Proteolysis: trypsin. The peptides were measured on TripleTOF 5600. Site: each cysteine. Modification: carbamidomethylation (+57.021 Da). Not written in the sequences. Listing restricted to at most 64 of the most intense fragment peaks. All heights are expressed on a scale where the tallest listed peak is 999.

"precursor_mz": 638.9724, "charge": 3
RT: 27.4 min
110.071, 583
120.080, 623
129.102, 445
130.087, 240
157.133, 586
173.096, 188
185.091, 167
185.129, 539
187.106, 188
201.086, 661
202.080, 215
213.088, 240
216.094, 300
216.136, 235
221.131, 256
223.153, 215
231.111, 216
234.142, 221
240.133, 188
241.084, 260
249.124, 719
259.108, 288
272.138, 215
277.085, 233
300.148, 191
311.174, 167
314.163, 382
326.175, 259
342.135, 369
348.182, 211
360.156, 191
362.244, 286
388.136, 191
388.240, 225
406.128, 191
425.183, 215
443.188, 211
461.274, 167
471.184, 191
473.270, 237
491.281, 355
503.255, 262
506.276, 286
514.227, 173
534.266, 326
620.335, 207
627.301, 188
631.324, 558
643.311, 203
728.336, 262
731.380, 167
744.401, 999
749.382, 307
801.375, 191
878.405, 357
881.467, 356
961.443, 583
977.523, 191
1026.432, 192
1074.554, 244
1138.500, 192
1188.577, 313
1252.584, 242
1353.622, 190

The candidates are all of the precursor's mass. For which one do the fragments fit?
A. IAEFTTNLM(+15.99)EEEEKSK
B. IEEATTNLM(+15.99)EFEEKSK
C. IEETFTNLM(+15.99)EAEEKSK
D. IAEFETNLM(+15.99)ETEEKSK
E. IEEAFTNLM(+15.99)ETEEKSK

Best fit: A

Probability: 0.99
Labelled peaks: 234.14 is y2, 362.24 is y3, 491.28 is y4, 620.34 is y5, 749.38 is y6, 878.41 is y7, 1252.58 is y10, 1353.62 is y11, 801.38 is y13++, 185.13 is b2, 129.10 is y1-H2O, 130.09 is y1-NH3, 216.14 is y2-H2O, 473.27 is y4-H2O, 961.44 is y8-CH4SO, 1188.58 is y10-CH4SO, 157.13 is a2, 388.14 is internal-EEE, 406.13 is internal-M(+15.99)EE, 120.08 is F immonium